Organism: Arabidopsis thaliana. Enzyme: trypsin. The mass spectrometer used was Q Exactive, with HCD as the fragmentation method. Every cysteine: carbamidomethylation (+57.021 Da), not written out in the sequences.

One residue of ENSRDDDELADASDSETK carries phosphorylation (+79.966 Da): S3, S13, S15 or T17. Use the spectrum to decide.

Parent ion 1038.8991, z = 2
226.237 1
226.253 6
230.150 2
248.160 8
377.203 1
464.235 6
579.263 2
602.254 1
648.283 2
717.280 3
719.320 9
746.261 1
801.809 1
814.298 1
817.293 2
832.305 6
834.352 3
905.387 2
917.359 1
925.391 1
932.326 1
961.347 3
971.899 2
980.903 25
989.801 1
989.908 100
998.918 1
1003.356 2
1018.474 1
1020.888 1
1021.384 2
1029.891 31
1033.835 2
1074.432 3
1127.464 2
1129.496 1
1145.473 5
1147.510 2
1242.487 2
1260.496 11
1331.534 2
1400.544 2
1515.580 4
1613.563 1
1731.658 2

Modification site S13, peptide ENSRDDDELADAS[+79.9663]DSETK. On the basis of y4 at 464.235, y5 at 579.263 and b14 at 1613.563, the site that fits is S13, not S15. Ion(s) y2 at 248.160, y4 at 464.235 and y5 at 579.263: match for S13, no match for T17. The evidence from b7 at 832.305, b10 at 1145.473 and b11 at 1260.496 fits S13 and not S3.

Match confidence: 0.99
Peak annotations: 989.91 is p-H3PO4++; 1029.89 is p-H2O++; 1260.50 is b11; 719.32 is y7-H3PO4; 248.16 is y2; 464.24 is y4; 832.31 is b7; 1145.47 is b10; 1515.58 is b14-H3PO4; 1074.43 is b9; 961.35 is b8; 717.28 is b6; 834.35 is y8-H3PO4; 1147.51 is y11-H3PO4; 1331.53 is b12; 817.29 is y7; 579.26 is y5; 1731.66 is b16-H3PO4; 648.28 is y6-H3PO4; 905.39 is y9-H3PO4; 1242.49 is b11-H2O; 1400.54 is b13-H3PO4; 1127.46 is b10-H2O; 230.15 is y2-H2O; 1003.36 is y9; 925.39 is y17-H3PO4++; 1018.47 is y10-H3PO4; 602.25 is b5; 917.36 is y16++; 1613.56 is b14; 932.33 is y8; 377.20 is y3; 801.81 is b15-H3PO4++; 746.26 is y6; 814.30 is b7-H2O